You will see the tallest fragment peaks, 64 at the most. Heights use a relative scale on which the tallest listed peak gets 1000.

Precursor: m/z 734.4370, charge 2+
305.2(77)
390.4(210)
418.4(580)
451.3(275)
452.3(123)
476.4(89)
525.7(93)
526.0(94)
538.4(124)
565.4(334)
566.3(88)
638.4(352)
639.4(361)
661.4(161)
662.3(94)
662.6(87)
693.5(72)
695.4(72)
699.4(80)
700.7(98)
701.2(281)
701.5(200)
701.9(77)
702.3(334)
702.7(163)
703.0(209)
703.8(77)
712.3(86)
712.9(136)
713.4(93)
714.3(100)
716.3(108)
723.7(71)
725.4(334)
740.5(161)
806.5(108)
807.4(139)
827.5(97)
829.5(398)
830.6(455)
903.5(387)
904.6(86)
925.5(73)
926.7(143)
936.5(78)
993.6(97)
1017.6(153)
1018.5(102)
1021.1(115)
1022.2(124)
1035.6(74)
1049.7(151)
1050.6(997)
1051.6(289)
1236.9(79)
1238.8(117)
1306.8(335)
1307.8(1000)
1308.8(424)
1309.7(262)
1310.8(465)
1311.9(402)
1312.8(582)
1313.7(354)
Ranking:
1) [+304.2071]-LFYTTSK[+304.2071]	confident
Precursor mass error: -2.4 ppm
Explained intensity: 36%
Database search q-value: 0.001
Taxon: Homo sapiens
Measured neutral mass: 1466.859 Da
What each peak is: y1 at 451.3; y2 at 538.4; y3 at 639.4; y4 at 740.5; y5 at 903.5; y6 at 1050.6; y6++ at 526.0; b1 at 418.4; b2 at 565.4; b4 at 829.5; b6 at 1017.6; a1 at 390.4; p-H2O++ at 725.4; b2 13C at 566.3; y5 13C at 904.6; b6 13C at 1018.5; y6 13C at 1051.6

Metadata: Taxonomy: Homo sapiens. The sample: material: cultured cells; mixed conditions: mesothelioma patient-derived cell lines 7T, 8T, 13T and healthy primary control cells. Protease: trypsin. MS/MS on Orbitrap Fusion Lumos, fragmentation by CID. Low-resolution MS/MS; allow 0.5 m/z on fragment masses.